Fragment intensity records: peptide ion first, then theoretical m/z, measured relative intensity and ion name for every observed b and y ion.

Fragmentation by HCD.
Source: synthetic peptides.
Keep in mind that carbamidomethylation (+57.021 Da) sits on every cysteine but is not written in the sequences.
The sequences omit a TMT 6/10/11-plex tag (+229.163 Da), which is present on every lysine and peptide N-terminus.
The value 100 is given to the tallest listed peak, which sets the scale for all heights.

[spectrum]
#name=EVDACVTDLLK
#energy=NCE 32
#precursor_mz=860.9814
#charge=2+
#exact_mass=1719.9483
|m/z|intensità|assegnazione|
|-----|-----|-----|
|359.213|47|b1|
|376.276|80|y1|
|458.281|23|b2|
|489.360|38|y2|
|573.308|100|b3|
|602.444|77|y3|
|644.345|21|b4|
|717.471|14|y4|
|804.376|31|b5|
|818.518|31|y5|
|903.444|22|b6|
|917.587|18|y6|
|1004.492|9|b7|
|1077.618|18|y7|
|1119.519|82|b8|
|1148.655|49|y8|
|1232.603|31|b9|
|1263.682|23|y9|
|1345.687|25|b10|
|1362.750|20|y10|

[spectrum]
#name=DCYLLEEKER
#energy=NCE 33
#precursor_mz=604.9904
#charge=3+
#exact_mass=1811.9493
|m/z|intensità|assegnazione|
|-----|-----|-----|
|175.119|98|y1|
|304.162|4|y2|
|331.213|39|y3^2|
|345.197|31|b1|
|395.735|57|y4^2|
|460.256|8|y5^2|
|505.228|33|b2|
|516.798|15|y6^2|
|573.340|23|y7^2|
|654.872|15|y8^2|
|661.419|7|y3|
|668.291|70|b3|
|734.887|58|y9^2|
|755.405|24|b8^2|
|781.375|65|b4|
|790.462|11|y4|
|819.926|100|b9^2|
|894.459|24|b5|
|919.505|15|y5|
|1023.502|19|b6|
|1032.589|12|y6|
|1145.673|2|y7|
|1152.544|12|b7|

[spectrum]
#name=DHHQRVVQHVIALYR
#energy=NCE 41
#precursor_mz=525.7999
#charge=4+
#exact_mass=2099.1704
|m/z|intensità|assegnazione|
|-----|-----|-----|
|175.119|35|y1|
|310.161|1|b3^2|
|334.853|1|b6^3|
|338.182|7|y2|
|345.197|33|b1|
|367.875|3|b7^3|
|374.190|2|b4^2|
|410.562|8|b8^3|
|436.261|1|y7^2|
|451.266|10|y3|
|452.241|18|b5^2|
|456.248|4|b9^3|
|482.256|12|b2|
|489.271|2|b10^3|
|501.775|16|b6^2|
|522.303|42|y4|
|551.309|36|b7^2|
|615.339|100|b8^2|
|619.315|4|b3|
|635.388|68|y5|
|683.868|15|b9^2|
|733.402|2|b10^2|
|734.456|13|y6|
|741.439|1|y12^2|
|747.374|1|b4|
|871.515|1|y7|
|1101.611|2|b7|
|1229.670|3|b8|

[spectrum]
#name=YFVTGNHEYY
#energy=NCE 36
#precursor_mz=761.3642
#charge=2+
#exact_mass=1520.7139
|m/z|intensità|assegnazione|
|-----|-----|-----|
|182.081|5|y1|
|345.145|2|y2|
|393.234|15|b1|
|524.774|14|b7^2|
|540.302|28|b2|
|589.296|10|b8^2|
|639.370|27|b3|
|740.418|20|b4|
|797.440|29|b5|
|911.482|100|b6|
|1048.541|2|b7|